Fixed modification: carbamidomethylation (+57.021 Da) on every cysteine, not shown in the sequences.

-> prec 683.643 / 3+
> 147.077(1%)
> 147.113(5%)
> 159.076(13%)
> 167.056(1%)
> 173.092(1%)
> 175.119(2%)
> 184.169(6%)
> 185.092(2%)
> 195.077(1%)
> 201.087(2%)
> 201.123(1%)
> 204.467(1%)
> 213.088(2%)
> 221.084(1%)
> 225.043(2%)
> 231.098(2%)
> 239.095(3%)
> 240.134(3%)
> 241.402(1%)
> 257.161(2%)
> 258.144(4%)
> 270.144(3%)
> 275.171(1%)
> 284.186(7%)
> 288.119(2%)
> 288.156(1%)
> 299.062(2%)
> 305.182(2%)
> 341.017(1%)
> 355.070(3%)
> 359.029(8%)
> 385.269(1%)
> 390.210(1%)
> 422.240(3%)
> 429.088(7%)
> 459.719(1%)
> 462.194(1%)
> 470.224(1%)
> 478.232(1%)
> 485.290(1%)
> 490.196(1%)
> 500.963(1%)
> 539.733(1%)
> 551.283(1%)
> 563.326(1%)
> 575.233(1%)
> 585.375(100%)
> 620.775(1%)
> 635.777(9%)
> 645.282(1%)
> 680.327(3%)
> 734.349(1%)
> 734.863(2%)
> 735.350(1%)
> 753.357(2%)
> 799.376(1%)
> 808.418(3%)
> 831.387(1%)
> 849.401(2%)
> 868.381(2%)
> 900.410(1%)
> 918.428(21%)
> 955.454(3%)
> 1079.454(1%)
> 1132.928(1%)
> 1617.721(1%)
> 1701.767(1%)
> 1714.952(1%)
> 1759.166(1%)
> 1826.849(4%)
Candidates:
* SAETEKEM[Oxidation]ATM[Oxidation]KEEFQK (highly likely)
Mods: oxidation on M8 and oxidation on M11; Share of listed intensity explained: 17%; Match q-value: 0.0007; Neutral mass: 2047.907 Da
Annotation: 147.113 [y1], 159.076 [b2], 257.161 [y2-H2O], 258.144 [y2-NH3], 275.171 [y2], 288.119 [b3], 422.240 [y3], 478.232 [y7^2], 551.283 [y4], 680.327 [y5], 808.418 [y6], 955.454 [y7], 1826.849 [y15-CH4SO]

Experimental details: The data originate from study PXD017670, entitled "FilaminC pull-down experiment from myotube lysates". Species listed for the study: Homo sapiens and Mus musculus. Proteins were cut into peptides with trypsin. Note that the instrument was Q Exactive. Fragment peaks have been charge-reduced to 1+ wherever their charge could be determined.